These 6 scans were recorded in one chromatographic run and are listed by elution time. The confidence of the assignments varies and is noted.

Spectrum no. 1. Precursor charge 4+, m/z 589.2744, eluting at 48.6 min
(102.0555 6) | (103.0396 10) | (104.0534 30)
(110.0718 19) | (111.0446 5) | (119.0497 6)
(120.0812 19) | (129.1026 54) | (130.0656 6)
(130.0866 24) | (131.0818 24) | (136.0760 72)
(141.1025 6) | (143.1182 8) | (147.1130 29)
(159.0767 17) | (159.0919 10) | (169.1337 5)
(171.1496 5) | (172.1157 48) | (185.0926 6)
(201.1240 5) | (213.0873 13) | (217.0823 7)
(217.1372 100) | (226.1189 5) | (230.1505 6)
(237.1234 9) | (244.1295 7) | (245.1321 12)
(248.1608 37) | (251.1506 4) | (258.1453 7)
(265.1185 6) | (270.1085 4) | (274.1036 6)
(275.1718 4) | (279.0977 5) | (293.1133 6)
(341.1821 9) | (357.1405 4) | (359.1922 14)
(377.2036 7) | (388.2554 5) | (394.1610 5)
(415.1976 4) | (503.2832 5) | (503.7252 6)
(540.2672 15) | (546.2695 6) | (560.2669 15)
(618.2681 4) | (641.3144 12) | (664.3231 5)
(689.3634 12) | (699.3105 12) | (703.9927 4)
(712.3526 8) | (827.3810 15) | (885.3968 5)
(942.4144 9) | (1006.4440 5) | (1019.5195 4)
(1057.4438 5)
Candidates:
  MLPDKDC(+57.02)RYALYDATYETK isolated at M+1	40%
  MLPDKDC(+57.02)R(+0.98)YALYDATYETK	40%
  none of these	20%
The extra dalton could be deamidation or an isotope peak.
Assignments (first sequence):
m/z 147.1130: y1 +K
m/z 248.1608: y2 +T
m/z 377.2036: y3 +E
m/z 540.2672: y4 +Y
m/z 641.3144: y5 +T
m/z 712.3526: y6 +A
m/z 827.3810: y7 +D
m/z 245.1321: b2 +ML
m/z 129.1026: y1-H2O
m/z 130.0866: y1-NH3
m/z 230.1505: y2-H2O
m/z 359.1922: y3-H2O
m/z 217.1372: a2
m/z 185.0926: int(PD-CO)
m/z 213.0873: int(PD)
m/z 237.1234: int(TY-CO)
m/z 244.1295: int(DK)
m/z 265.1185: int(TY)
m/z 279.0977: int(YD)
m/z 293.1133: int(YE)
m/z 341.1821: int(PDK)
m/z 394.1610: int(TYE)
m/z 102.0555: immonium E
m/z 104.0534: immonium M
m/z 136.0760: immonium Y

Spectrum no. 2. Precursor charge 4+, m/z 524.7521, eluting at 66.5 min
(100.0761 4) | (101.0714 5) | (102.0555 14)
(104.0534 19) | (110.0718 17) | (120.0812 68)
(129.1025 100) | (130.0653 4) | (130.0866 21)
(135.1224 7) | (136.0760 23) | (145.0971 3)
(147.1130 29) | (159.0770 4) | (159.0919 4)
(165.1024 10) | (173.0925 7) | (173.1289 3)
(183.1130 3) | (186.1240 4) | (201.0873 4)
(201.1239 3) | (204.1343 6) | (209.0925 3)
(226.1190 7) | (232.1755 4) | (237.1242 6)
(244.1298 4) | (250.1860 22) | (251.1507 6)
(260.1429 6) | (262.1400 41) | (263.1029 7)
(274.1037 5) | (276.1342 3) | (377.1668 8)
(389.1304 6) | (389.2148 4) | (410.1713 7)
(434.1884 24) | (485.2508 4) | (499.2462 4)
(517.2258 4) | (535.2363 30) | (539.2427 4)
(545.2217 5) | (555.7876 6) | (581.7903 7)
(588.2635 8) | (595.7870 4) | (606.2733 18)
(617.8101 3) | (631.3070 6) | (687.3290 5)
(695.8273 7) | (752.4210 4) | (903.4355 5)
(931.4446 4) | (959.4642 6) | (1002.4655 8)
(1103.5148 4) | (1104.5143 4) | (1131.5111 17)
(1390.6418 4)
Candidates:
  MKGDYYRYLAEVATGDDK isolated at M+1	99%
Molecular formula: C92H139N23O31S | Matched intensity: 56%
Assignments:
m/z 147.1130: y1 +K
m/z 262.1400: y2 +D
m/z 377.1668: y3 +D
m/z 434.1884: y4 +G
m/z 535.2363: y5 +T
m/z 606.2733: y6 +A
m/z 260.1429: b2 +MK
m/z 539.2427: b8(2+)
m/z 595.7870: b9(2+) +L
m/z 631.3070: b10(2+) +A
m/z 1390.6418: b11 +E
m/z 695.8273: b11(2+)
m/z 129.1025: y1-H2O
m/z 130.0866: y1-NH3
m/z 244.1298: y2-H2O
m/z 517.2258: y5-H2O
m/z 588.2635: y6-H2O
m/z 687.3290: y7-H2O
m/z 274.1037: int(TGD)
m/z 389.1304: int(TGDD)
m/z 102.0555: immonium E
m/z 104.0534: immonium M
m/z 136.0760: immonium Y

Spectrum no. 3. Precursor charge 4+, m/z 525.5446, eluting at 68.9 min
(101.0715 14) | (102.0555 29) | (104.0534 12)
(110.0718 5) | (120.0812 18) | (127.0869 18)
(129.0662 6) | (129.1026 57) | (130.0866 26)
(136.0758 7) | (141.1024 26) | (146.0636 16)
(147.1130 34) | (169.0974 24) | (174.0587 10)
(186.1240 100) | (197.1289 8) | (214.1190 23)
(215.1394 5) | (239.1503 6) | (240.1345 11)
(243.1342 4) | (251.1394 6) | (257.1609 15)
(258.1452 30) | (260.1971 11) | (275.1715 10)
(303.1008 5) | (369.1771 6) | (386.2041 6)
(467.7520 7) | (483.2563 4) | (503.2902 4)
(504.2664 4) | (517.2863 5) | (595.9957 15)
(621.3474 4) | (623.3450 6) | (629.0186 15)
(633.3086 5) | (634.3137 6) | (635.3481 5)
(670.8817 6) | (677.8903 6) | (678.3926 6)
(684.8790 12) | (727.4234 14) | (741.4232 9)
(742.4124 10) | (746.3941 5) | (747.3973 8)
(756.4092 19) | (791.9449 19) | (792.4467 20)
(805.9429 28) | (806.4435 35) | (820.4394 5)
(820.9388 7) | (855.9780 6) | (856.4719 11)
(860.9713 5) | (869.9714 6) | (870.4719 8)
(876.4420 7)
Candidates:
  NVVGGQRAAWRVLSSIEQK isolated at M+1	90%
  LGSTMKLVSHLTSQLNELK	5%
Another sequence also explains some of the peaks.
Molecular formula: C91H152N30O27 | Matched intensity: 44%
Assignments (first sequence):
m/z 147.1130: y1 +K
m/z 275.1715: y2 +Q
m/z 595.9957: y16(3+)
m/z 629.0186: y17(3+) +V
m/z 214.1190: b2 +NV
m/z 129.1026: y1-H2O
m/z 130.0866: y1-NH3
m/z 257.1609: y2-H2O
m/z 258.1452: y2-NH3
m/z 386.2041: y3-H2O
m/z 855.9780: y15-H2O(2+)
m/z 856.4719: y15-NH3(2+)
m/z 186.1240: a2
m/z 101.0715: immonium Q
m/z 102.0555: immonium E

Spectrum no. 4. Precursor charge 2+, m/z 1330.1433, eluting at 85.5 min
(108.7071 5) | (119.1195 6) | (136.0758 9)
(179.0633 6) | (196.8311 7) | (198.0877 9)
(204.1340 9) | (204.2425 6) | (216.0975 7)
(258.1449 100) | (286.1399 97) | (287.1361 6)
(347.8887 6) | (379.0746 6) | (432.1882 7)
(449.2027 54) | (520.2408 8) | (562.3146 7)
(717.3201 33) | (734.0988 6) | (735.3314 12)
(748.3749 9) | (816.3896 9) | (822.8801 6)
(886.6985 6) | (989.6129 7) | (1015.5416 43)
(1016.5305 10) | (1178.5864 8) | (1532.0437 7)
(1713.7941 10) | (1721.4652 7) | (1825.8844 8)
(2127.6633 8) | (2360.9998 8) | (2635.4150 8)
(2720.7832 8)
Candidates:
  (+57.02)-DLYANTVLSGGTTMYPGIADRMQK	20%
  (+57.02)-DLYANTVLSGGTTMYPGLADRMQK	20%
  none of these	60%
These differ only by I and L, which have the same mass.
Assignments (first sequence):
m/z 562.3146: y4
m/z 748.3749: y6 +AD
m/z 1015.5416: y9 +PGI
m/z 1178.5864: y10 +Y
m/z 1825.8844: y17
m/z 286.1399: b2 +(+57.02)-DL
m/z 449.2027: b3 +Y
m/z 520.2408: b4 +A
m/z 735.3314: b6 +NT
m/z 717.3201: b6-H2O
m/z 816.3896: b7-H2O
m/z 258.1449: a2
m/z 198.0877: int(NT-H2O)
m/z 216.0975: int(NT)
m/z 287.1361: int(ANT)
m/z 136.0758: immonium Y

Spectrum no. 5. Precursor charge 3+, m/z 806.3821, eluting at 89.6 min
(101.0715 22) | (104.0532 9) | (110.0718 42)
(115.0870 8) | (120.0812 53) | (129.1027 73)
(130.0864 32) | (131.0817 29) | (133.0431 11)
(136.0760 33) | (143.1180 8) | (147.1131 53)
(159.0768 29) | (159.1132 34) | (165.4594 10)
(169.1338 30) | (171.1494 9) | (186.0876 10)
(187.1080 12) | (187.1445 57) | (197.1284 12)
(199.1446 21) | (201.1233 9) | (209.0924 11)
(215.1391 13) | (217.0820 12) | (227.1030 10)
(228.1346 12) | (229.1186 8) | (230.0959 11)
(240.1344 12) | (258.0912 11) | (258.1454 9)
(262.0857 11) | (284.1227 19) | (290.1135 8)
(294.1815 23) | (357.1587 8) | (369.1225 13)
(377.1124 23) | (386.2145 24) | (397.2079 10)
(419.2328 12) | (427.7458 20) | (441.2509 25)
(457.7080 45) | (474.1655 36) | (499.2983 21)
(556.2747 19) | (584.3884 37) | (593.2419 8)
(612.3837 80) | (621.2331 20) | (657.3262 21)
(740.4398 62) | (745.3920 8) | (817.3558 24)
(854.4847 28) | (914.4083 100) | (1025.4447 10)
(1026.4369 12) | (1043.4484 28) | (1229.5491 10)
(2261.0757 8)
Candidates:
  SAARLIQNM(+15.99)DASVEPC(+57.02)TDFFK isolated at M+1	99%
Molecular formula: C103H162N28O35S2 | Matched intensity: 76%
Assignments:
m/z 147.1131: y1 +K
m/z 294.1815: y2 +F
m/z 441.2509: y3 +F
m/z 556.2747: y4 +D
m/z 657.3262: y5 +T
m/z 817.3558: y6 +C(+57.02)
m/z 914.4083: y7 +P
m/z 457.7080: y7(2+)
m/z 1043.4484: y8 +E
m/z 1229.5491: y10 +SV
m/z 159.0768: b2 +SA
m/z 386.2145: b4 +AR
m/z 499.2983: b5 +L
m/z 612.3837: b6 +I
m/z 740.4398: b7 +Q
m/z 854.4847: b8 +N
m/z 427.7458: b8(2+)
m/z 129.1027: y1-H2O
m/z 130.0864: y1-NH3
m/z 1025.4447: y8-H2O
m/z 419.2328: b8-NH3(2+)
m/z 131.0817: a2
m/z 584.3884: a6
m/z 159.1132: int(SV-CO)
m/z 187.1080: int(SV)
m/z 201.1233: int(VE-CO)
m/z 209.0924: int(EP-H2O)
m/z 217.0820: int(TD)
m/z 227.1030: int(EP)
m/z 229.1186: int(VE)
m/z 230.0959: int(PC(+57.02)-CO)
m/z 240.1344: int(ASV-H2O)
m/z 258.0912: int(PC(+57.02))
m/z 258.1454: int(ASV)
m/z 262.0857: int(NM(+15.99))
m/z 377.1124: int(NM(+15.99)D)
m/z 474.1655: int(PC(+57.02)TD)
m/z 621.2331: int(PC(+57.02)TDF)
m/z 101.0715: immonium Q
m/z 104.0532: immonium M
m/z 120.0812: immonium F
m/z 133.0431: immonium C(cam)

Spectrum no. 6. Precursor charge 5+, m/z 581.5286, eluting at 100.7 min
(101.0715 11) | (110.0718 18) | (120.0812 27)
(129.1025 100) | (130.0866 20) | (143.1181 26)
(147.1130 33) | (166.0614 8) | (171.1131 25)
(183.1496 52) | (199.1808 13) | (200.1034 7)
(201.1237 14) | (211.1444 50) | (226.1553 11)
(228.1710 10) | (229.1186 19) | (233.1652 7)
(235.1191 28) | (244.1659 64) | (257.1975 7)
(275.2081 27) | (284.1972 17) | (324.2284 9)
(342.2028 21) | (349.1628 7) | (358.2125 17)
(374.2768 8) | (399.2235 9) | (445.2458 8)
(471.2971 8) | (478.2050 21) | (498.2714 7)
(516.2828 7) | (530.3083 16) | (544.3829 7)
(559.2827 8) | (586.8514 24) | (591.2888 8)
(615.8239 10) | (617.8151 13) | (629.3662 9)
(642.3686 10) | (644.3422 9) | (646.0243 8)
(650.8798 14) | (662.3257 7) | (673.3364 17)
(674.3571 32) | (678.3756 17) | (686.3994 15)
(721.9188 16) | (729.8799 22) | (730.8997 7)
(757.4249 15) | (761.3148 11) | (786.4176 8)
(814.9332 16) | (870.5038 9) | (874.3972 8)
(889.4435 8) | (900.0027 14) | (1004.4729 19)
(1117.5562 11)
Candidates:
  IPIFSAAGLPHNEIAAQIC(+57.02)RQAGLVKK isolated at M+1	99%
Molecular formula: C130H216N38O35S | Matched intensity: 68%
Assignments:
m/z 147.1130: y1 +K
m/z 275.2081: y2 +K
m/z 374.2768: y3 +V
m/z 544.3829: y5 +GL
m/z 530.3083: y9(2+)
m/z 586.8514: y10(2+) +I
m/z 650.8798: y11(2+) +Q
m/z 686.3994: y12(2+) +A
m/z 721.9188: y13(2+) +A
m/z 900.0027: y16(2+) +NEI
m/z 646.0243: y17(3+) +H
m/z 678.3756: y18(3+) +P
m/z 211.1444: b2 +IP
m/z 324.2284: b3 +I
m/z 471.2971: b4 +F
m/z 629.3662: b6 +SA
m/z 757.4249: b8 +AG
m/z 870.5038: b9 +L
m/z 674.3571: b13(2+)
m/z 730.8997: b14(2+) +I
m/z 129.1025: y1-H2O
m/z 130.0866: y1-NH3
m/z 257.1975: y2-H2O
m/z 642.3686: y11-NH3(2+)
m/z 183.1496: a2
m/z 143.1181: int(GL-CO)
m/z 171.1131: int(GL)
m/z 200.1034: int(AQ)
m/z 228.1710: int(VK)
m/z 235.1191: int(PH)
m/z 349.1628: int(PHN)
m/z 358.2125: int(PIF)
m/z 445.2458: int(PIFS)
m/z 478.2050: int(PHNE)
m/z 516.2828: int(PIFSA)
m/z 591.2888: int(PHNEI)
m/z 662.3257: int(PHNEIA)
m/z 101.0715: immonium Q
m/z 110.0718: immonium H
m/z 120.0812: immonium F

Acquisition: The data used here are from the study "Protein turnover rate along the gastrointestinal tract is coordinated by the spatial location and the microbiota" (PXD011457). In terms of species, the sample is from Mus musculus. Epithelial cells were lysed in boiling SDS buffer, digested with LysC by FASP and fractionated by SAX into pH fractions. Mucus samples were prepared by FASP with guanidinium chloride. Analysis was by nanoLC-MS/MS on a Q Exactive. The sample: fraction: SAX fraction pH 3. Fragmented using HCD.